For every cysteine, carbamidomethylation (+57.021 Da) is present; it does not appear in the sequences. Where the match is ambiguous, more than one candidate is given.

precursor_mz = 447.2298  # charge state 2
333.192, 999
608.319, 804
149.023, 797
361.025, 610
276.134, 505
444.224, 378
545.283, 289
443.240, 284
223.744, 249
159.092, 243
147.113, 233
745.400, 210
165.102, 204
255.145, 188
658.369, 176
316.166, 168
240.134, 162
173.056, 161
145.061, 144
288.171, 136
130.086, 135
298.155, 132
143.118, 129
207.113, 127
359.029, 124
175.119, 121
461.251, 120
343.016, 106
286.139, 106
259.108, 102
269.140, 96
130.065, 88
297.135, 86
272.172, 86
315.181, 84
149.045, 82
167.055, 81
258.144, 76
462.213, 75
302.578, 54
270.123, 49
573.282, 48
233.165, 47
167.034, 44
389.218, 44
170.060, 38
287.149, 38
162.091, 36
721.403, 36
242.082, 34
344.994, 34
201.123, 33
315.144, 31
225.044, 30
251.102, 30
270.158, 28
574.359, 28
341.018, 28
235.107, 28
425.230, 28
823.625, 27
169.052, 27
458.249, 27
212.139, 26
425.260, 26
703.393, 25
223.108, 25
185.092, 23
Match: DGLFQWK
ID confidence: 0.99
Modified residues: none | Precursor mass error: +0.8 ppm | Bond coverage: 5 of 6 | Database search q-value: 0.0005 | Source protein: Protein kinase domain-containing protein (KK1_005003, A0A151TZG7) | Protein's organism: Cajanus cajan
Assigned peaks:
m/z 130.086: y1-NH3
m/z 145.061: a2
m/z 147.113: y1
m/z 159.092: imm. W
m/z 173.056: b2
m/z 258.144: a3
m/z 286.139: b3
m/z 315.181: y2-H2O
m/z 316.166: y2-NH3
m/z 333.192: y2
m/z 389.218: LFQ internal
m/z 443.240: y3-H2O
m/z 444.224: y3-NH3
m/z 461.251: y3
m/z 462.213: FQW internal
m/z 608.319: y4
m/z 721.403: y5

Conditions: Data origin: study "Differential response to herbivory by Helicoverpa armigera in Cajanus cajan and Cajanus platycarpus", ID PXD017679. Sample from Cajanus cajan. Digested with trypsin. The measurements were made on Q Exactive HF.